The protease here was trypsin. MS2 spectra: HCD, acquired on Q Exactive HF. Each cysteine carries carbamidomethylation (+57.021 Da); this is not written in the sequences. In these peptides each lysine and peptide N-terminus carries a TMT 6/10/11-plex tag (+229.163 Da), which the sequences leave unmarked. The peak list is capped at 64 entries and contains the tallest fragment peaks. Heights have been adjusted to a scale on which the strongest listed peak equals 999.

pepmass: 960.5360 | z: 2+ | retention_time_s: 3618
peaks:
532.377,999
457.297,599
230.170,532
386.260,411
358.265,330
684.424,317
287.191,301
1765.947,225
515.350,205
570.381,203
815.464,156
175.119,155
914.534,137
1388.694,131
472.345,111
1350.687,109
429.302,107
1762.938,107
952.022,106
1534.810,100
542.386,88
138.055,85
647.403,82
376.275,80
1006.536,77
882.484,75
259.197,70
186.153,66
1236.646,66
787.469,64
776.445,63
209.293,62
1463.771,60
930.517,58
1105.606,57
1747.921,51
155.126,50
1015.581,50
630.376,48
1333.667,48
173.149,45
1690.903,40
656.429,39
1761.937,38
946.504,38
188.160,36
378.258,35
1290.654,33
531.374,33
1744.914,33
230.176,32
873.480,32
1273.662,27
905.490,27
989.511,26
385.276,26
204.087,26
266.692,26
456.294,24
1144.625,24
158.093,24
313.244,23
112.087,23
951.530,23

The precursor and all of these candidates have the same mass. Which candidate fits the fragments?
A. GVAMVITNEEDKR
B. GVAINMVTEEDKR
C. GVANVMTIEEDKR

Option B.

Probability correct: 0.99
Interpreted peaks:
y1: 175.119
y2: 532.377
y3: 647.403
y4: 776.445
y5: 905.490
y6: 1006.536
y7: 1105.606
y8: 1236.646
y9: 1350.687
y10: 1463.771
y11: 1534.810
b1: 287.191
b2: 386.260
b3: 457.297
b4: 570.381
b5: 684.424
b6: 815.464
b7: 914.534
b8: 1015.581
b9: 1144.625
b10: 1273.662
b11: 1388.694
b12^2+: 873.480
y1-NH3: 158.093
y2-NH3: 515.350
y3-NH3: 630.376
y6-NH3: 989.511
y9-NH3: 1333.667
a1: 259.197
a2: 358.265
a3: 429.302
a4: 542.386
a5: 656.429
a6: 787.469
p-H2O^2+: 951.530
p-NH3^2+: 952.022
imm(R-NH3): 112.087
whole tag: 230.170